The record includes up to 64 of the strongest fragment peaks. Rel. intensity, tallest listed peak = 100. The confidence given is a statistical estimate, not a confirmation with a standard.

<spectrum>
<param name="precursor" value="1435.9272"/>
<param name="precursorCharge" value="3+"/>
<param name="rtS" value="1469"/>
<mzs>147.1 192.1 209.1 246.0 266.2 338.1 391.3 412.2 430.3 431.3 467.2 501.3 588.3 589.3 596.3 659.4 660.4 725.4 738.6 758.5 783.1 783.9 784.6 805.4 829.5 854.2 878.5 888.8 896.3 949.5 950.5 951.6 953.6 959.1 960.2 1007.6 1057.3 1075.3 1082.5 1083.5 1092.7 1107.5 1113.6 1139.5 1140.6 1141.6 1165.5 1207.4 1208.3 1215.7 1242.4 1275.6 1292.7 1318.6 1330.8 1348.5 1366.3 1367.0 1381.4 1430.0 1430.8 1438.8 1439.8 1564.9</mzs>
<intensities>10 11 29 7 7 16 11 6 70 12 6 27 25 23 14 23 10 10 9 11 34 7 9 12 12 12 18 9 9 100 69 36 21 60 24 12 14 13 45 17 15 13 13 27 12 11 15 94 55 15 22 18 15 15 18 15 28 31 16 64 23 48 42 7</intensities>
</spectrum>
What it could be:
* AHEEEEEEEEEN(deam)RDEEEGEATTEEDDKEEAVASAPSVK (confidence 15%)
* AHEEEEEEEEENRDEEEGEATTEEDDKEEAVASAPSVK as its M+1 isotope (confidence 10%)
Observed mass: 4304.760 Da
Ion assignments (first sequence): y4 at 430.3; precursor-H2O^3+ at 1430.0; b23^2+ or y36^3+ at 1367.0; b2 at 209.1; y5 at 501.3; y6 at 588.3; y7 at 659.4; y18^2+ at 953.6; y13 at 1330.8; y24^2+ at 1275.6; b3 at 338.1; b19^2+ at 1165.5; y12 at 1215.7; b5 at 596.3; y9 at 829.5; y4 isotope at 431.3; y8 at 758.5; y7 isotope at 660.4; b6 at 725.4; y1 at 147.1; y2 at 246.0; b4 at 467.2; y4-H2O at 412.2

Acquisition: The sample originates from Mus musculus. Proteins were subjected to digestion with trypsin. The instrument in this experiment was Orbitrap Fusion; ions were fragmented by HCD. Fragments were measured at unit resolution, so match them within 0.5 m/z.